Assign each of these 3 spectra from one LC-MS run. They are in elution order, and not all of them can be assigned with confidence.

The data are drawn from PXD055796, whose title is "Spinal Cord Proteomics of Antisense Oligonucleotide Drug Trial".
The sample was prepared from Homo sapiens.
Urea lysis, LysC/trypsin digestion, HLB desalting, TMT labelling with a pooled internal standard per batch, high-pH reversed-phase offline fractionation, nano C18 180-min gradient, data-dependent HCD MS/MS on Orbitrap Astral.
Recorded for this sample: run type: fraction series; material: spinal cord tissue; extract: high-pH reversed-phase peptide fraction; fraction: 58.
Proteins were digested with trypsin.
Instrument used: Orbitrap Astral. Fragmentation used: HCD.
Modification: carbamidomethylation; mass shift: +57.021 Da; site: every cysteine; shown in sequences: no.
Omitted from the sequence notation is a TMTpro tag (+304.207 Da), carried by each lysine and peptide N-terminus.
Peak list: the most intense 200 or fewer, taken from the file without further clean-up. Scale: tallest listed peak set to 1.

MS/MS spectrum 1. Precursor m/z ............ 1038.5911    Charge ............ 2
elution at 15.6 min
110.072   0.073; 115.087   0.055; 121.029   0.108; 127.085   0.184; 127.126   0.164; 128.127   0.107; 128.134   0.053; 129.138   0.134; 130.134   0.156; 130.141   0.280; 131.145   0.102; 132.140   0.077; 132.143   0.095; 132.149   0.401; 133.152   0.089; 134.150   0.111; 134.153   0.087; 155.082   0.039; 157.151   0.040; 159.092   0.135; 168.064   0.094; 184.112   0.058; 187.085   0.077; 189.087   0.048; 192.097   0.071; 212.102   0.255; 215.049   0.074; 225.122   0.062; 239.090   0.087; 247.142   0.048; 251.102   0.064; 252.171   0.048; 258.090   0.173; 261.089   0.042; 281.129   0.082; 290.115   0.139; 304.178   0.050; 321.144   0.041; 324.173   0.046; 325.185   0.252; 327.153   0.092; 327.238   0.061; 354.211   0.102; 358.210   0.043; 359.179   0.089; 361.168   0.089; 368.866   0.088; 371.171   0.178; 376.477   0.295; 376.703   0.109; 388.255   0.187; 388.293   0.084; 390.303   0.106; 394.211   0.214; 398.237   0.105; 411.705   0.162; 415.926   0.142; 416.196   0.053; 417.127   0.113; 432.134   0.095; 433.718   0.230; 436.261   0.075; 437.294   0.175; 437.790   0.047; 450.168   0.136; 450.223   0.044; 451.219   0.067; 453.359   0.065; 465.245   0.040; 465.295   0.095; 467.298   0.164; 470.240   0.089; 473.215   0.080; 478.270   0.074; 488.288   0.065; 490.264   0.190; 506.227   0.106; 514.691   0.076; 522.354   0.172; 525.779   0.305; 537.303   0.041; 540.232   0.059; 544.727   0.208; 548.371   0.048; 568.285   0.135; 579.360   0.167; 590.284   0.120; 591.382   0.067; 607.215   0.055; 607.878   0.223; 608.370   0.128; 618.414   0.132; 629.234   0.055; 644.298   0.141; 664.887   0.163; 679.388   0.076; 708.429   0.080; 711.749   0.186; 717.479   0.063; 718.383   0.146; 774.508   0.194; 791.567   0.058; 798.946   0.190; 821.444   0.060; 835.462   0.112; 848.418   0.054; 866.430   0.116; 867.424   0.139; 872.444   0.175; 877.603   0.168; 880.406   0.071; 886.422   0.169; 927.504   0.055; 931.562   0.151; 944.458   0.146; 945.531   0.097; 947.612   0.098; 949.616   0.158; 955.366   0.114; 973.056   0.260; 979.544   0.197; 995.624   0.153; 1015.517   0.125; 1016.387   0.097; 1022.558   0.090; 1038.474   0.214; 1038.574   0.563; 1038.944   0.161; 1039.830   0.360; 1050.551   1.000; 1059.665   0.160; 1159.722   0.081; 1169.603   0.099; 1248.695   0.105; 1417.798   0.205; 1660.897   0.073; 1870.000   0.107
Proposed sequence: no peptide assigned

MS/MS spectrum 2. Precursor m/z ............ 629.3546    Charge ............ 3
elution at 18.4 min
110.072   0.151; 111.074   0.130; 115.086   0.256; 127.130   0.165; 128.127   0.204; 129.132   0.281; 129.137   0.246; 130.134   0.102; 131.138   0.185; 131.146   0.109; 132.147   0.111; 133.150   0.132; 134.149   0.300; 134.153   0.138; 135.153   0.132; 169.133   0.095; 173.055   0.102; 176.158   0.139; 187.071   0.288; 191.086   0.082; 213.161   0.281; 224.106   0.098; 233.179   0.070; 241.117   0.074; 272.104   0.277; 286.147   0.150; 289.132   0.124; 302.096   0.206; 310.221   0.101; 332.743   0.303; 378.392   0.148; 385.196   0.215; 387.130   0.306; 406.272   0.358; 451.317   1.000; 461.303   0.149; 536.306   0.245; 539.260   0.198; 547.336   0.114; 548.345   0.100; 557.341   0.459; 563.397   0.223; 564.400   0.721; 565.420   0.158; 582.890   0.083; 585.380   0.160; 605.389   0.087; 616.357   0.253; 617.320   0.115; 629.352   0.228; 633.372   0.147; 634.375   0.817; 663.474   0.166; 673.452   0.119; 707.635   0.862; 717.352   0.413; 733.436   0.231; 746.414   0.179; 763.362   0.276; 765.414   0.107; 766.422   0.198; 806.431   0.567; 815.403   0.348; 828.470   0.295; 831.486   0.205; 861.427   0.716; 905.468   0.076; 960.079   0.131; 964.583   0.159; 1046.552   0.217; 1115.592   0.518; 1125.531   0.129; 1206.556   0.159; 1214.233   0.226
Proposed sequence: no reliable match

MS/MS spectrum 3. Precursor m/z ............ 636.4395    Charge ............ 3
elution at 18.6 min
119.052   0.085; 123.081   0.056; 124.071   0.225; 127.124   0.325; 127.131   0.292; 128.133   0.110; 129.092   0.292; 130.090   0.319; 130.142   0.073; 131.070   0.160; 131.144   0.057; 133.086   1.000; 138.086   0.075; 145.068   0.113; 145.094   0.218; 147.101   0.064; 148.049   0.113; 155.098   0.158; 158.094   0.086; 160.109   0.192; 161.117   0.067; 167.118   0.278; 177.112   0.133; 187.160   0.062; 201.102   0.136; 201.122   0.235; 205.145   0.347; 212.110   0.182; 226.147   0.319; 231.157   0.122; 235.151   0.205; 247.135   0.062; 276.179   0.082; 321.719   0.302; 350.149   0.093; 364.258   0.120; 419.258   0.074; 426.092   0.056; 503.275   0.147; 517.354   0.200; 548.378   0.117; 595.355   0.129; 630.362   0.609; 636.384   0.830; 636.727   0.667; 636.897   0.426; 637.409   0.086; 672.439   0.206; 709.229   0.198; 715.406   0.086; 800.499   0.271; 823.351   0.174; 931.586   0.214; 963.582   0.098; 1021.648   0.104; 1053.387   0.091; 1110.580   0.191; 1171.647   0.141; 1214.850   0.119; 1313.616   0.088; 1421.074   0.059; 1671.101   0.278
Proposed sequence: no reliable match